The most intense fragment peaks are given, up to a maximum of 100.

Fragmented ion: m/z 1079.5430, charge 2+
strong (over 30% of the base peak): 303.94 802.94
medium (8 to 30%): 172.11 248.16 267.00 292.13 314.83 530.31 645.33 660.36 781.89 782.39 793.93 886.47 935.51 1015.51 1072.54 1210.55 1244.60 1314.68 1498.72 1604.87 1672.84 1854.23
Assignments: 248.16 (y2) | 660.36 (y6) | 1604.87 (y15) | 802.94 (y15++) | 292.13 (b2) | 1498.72 (b13) | 793.93 (y15-H2O++)
Best match: YQFDPPGPPTRLEPSDITK
Confidence: 60%
Neutral mass: 2157.071 Da

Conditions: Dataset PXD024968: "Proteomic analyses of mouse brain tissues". The sample originates from Mus musculus. The sample was digested using trypsin. Instrument and fragmentation method: Q Exactive HF, HCD.